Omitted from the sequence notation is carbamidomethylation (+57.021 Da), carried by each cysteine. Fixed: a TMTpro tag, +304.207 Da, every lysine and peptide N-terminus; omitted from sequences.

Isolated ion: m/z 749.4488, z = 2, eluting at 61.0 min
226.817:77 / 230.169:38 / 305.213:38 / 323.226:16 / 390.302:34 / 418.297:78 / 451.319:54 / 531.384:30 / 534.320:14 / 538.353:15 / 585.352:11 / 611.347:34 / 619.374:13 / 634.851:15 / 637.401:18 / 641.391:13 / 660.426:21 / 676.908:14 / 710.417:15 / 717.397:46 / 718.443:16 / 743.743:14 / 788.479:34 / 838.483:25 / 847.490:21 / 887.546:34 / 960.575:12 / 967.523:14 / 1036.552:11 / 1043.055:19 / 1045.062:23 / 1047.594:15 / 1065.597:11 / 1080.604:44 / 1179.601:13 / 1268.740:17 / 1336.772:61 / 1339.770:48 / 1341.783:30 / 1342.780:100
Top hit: IIEQVCK 99%
Modified residues: only the fixed ones | Precursor mass error: -3.4 ppm | Intensity explained: 41% | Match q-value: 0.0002 | Taxon: Bdellovibrio bacteriovorus | Order taken from the database: none
Annotated peaks:
418.297	b1
451.319	y1
1080.604	y6
305.213	tag ion
611.347	y2
788.479	b4
390.302	a1
887.546	b5
531.384	b2
838.483	y4
660.426	b3
1047.594	b6
710.417	y3
967.523	y5

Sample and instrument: Sample source (organism): Bdellovibrio bacteriovorus HD100. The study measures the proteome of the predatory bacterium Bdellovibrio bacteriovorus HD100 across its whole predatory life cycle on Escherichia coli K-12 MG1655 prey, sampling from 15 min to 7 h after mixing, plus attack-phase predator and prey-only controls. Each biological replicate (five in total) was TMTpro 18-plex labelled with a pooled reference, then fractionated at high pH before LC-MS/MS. Sample conditions: strain: HD100 and K-12 MG1655; material: cell pellet; genotype: wild type; medium: Ca/HEPES buffer. Digested with trypsin. Instrument: Orbitrap Fusion Lumos.